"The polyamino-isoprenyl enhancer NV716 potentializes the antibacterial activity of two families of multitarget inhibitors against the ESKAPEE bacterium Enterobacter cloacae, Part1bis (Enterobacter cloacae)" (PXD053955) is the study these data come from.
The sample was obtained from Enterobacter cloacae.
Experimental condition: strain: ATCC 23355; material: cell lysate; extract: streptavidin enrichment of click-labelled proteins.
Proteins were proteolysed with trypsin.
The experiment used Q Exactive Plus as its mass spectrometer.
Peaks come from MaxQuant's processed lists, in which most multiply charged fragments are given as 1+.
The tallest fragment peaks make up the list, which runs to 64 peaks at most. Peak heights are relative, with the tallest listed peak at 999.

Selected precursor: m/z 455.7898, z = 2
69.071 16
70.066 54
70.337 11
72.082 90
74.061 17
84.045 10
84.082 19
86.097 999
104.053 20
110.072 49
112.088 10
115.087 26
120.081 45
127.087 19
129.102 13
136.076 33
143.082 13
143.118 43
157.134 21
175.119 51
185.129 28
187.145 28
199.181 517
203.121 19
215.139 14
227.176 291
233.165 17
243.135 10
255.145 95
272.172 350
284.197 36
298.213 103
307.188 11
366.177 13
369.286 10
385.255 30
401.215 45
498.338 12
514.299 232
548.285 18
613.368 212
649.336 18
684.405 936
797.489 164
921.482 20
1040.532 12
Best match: ILAVLEPR
Certainty: secure, 99%
Chemical formula: C42H75N11O11; Share of listed intensity explained: 89%; Backbone bonds with an ion: 7 of 7; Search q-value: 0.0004; Observed mass: 909.565 Da
Fragment ions:
175.12 → y1
272.17 → y2
401.22 → y3
514.30 → y4
613.37 → y5
307.19 → y5++
684.41 → y6
797.49 → y7
227.18 → b2
298.21 → b3
255.15 → y2-NH3
199.18 → a2
157.13 → int(LA-CO)
185.13 → int(LA)
215.14 → int(LE-CO)
243.14 → int(LE)
284.20 → int(LAV)
70.07 → imm. P
72.08 → imm. V
84.05 → imm. E-H2O
86.10 → imm. L/I
112.09 → imm. R-NH3